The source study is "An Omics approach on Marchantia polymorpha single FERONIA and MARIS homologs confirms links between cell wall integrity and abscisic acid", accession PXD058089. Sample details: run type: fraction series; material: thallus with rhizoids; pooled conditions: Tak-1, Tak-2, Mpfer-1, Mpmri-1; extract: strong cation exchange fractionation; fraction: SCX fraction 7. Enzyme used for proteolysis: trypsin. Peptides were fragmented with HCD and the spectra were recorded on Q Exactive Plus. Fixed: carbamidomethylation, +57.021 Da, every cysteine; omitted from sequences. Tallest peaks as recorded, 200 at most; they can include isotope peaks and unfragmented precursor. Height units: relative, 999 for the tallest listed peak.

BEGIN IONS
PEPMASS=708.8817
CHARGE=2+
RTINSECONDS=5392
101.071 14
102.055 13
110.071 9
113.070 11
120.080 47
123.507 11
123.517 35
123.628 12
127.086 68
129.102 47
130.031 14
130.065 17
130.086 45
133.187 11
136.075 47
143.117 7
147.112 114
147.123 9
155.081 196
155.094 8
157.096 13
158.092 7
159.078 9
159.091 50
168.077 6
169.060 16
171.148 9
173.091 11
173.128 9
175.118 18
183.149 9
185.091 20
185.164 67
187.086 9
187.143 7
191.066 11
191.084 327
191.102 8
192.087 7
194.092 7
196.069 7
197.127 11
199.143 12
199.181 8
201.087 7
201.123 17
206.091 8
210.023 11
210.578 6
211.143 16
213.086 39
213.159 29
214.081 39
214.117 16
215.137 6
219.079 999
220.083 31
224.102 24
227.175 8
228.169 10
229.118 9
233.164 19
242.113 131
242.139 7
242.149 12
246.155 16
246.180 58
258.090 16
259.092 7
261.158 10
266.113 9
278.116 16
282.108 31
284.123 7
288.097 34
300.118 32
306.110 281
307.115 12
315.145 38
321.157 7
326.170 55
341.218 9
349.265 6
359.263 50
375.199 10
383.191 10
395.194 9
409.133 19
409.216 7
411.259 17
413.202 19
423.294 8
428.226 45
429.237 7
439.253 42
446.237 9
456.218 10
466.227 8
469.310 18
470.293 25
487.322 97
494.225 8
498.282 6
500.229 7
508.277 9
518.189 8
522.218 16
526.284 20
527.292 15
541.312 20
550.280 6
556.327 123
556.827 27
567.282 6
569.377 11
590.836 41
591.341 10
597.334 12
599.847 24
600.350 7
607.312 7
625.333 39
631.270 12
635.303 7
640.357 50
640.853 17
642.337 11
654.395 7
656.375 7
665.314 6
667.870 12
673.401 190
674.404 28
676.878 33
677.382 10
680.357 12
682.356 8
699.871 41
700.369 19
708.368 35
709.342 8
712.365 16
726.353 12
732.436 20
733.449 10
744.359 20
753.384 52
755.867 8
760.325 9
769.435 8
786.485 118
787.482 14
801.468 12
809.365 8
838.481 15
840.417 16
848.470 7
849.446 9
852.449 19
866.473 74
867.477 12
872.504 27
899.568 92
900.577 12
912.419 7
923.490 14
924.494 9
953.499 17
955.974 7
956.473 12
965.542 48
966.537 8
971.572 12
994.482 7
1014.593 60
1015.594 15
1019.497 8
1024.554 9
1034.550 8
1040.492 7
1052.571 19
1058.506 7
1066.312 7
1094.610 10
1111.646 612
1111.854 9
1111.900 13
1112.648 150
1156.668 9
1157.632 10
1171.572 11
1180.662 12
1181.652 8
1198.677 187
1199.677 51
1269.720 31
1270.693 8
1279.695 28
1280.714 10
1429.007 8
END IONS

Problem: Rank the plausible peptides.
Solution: M(+15.99)ASPDLLWQLVK, 0.99

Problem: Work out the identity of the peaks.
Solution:
101.071  Q immonium
129.102  y1-H2O
130.086  y1-NH3
147.112  y1
155.081  b2-CH4SO
157.096  internal SP-CO
159.091  W immonium
185.091  internal SP
185.164  internal LV-CO
191.084  a2
192.087  a2 M+1
199.181  internal LL-CO
201.123  internal DL-CO
213.086  internal PD
213.159  internal LV
219.079  b2
220.083  b2 M+1
227.175  internal LL
228.169  y2-H2O
229.118  internal DL
242.113  b3-CH4SO
242.149  internal QL
246.180  y2
278.116  a3
282.108  internal SPD-H2O
288.097  b3-H2O
300.118  internal SPD
306.110  b3
307.115  b3 M+1
315.145  internal WQ
326.170  internal PDL
341.218  internal QLV
359.263  y3
413.202  internal SPDL
428.226  internal LWQ
439.253  internal PDLL
469.310  y4-H2O
470.293  y4-NH3
487.322  y4
518.189  b5
527.292  internal WQLV
541.312  internal LLWQ
556.327  y9++
556.827  y9++ M+1
590.836  y10-H2O++
591.341  y10-H2O++ M+1
599.847  y10++
600.350  y10++ M+1
625.333  internal PDLLW
631.270  b6
656.375  y5-NH3
673.401  y5
674.404  y5 M+1
676.878  parent-CH4SO++
677.382  parent-CH4SO++ M+1
680.357  b7-CH4SO
699.871  parent-H2O++
700.369  parent-H2O++ M+1
744.359  b7
753.384  internal PDLLWQ
786.485  y6
787.482  y6 M+1
899.568  y7
900.577  y7 M+1
912.419  b8-H2O
1014.593  y8
1015.594  y8 M+1
1040.492  b9-H2O
1094.610  y9-NH3
1111.646  y9
1112.648  y9 M+1
1171.572  b10
1180.662  y10-H2O
1198.677  y10
1199.677  y10 M+1
1269.720  y11

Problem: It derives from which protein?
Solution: Ribosomal eL28/Mak16 domain-containing protein (Mp_1g26940, A0AAF6AUP7), residues 4 to 15; it is shared, with other genes numbering 1.

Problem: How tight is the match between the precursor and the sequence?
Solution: Theoretical m/z 708.8814; mass error +0.4 ppm.

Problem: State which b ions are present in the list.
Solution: b2, b3, b5, b6, b7 and b10.

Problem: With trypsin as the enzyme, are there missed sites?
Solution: No, none.